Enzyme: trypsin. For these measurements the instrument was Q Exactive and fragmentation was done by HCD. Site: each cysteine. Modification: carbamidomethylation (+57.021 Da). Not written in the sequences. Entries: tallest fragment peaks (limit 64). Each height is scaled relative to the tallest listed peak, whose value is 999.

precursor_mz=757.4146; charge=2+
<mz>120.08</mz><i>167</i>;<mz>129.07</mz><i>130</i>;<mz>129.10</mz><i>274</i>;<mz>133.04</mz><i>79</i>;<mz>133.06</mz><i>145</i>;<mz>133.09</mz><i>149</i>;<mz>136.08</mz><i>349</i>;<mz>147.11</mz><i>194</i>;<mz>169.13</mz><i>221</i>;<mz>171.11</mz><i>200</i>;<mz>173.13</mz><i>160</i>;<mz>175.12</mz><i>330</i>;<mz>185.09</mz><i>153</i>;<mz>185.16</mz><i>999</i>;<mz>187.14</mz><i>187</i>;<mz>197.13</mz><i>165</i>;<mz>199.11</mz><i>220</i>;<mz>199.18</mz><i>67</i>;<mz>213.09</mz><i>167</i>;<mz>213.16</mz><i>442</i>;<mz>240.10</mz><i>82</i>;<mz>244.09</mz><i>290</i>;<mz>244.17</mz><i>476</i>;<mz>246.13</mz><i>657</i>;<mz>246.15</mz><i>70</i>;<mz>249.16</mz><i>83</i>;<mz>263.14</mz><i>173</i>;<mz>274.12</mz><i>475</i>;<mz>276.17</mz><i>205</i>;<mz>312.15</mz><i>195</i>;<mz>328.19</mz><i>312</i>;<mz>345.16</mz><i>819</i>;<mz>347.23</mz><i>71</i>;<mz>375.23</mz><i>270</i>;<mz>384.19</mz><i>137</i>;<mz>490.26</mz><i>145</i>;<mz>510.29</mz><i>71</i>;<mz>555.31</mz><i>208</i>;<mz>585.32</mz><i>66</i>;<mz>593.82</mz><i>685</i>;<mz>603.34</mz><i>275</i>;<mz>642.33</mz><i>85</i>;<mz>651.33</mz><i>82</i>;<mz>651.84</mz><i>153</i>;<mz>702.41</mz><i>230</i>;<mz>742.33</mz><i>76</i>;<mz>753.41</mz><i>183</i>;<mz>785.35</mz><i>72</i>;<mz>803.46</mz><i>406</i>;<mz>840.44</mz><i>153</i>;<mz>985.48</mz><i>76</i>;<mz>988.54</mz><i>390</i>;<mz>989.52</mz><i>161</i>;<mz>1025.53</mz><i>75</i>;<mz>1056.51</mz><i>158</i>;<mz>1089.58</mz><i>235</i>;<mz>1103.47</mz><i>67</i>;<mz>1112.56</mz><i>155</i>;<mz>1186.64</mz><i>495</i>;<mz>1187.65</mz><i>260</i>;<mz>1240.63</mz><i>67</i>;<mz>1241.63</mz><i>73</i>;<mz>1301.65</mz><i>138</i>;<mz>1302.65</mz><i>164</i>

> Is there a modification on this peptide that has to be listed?
No, none to report.

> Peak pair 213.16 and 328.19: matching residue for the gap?
Observed 115.03, residue mass 115.03, matched to aspartate (D).

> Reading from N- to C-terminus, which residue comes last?
Arginine [R].

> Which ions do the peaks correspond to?
y1: 175.12
a2: 185.16
b2: 213.16
y2: 276.17
int. VDP: 312.15
b3: 328.19
y3: 375.23
int. PTGQ: 384.19
y4: 490.26
y11-NH3²⁺: 585.32
y11²⁺: 593.82
y5: 603.34
y12-H2O²⁺: 642.33
y12²⁺: 651.33
y6: 702.41
y7: 803.46
y9: 988.54
y10: 1089.58
y11: 1186.64
y12: 1301.65
y12 isotope: 1302.65

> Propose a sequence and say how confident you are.
LVDPTGQTVLDVTR (confident)

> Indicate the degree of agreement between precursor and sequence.
Theoretical m/z 757.4147; mass error -0.1 ppm.